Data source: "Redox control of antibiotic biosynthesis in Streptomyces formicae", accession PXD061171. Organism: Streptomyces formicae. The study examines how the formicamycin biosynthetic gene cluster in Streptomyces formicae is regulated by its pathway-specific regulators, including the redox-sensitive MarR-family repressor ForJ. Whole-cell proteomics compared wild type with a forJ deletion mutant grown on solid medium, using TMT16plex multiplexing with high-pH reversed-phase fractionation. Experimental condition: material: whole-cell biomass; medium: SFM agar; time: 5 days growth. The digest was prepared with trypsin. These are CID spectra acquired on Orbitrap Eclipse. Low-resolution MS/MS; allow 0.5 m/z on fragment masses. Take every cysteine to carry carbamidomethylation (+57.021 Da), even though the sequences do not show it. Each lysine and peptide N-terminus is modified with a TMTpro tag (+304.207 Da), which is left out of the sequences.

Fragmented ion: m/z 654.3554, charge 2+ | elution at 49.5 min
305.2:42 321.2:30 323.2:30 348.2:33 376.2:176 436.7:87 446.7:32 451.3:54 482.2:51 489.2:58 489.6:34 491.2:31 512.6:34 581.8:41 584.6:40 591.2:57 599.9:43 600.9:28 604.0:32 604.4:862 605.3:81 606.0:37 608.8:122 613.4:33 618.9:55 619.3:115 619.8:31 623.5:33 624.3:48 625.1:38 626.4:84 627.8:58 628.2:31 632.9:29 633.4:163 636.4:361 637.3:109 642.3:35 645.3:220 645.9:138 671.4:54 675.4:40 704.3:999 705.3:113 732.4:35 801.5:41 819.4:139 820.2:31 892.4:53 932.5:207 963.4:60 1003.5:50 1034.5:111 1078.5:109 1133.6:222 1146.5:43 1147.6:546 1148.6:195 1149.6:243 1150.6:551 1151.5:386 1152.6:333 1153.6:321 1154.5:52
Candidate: AIDAGCAAVR
Match confidence: 99%
Mods: only the fixed ones
Formula: C48[13C]7H95N15[15N]2O17S
Calculated monoisotopic mass: 1306.6988 Da
Mass error: -2.0 ppm
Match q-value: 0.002
Protein match: 4-hydroxy-3-methylbut-2-en-1-yl diphosphate synthase (flavodoxin) (ispG, A0A291QKR2)
Protein's organism: Streptomyces formicae
Order not fixed by the main ion series: none
Fragment matches:
y6 633.4
y7 704.3
y8 819.4
y9 932.5
b1 376.2
b2 489.2
b3 604.4
b4 675.4
b5 732.4
b6 892.4
b7 963.4
b8 1034.5
b9 1133.6
a1 348.2
parent-H2O++ 645.3
b3 isotope 605.3
y7 isotope 705.3
y8 isotope 820.2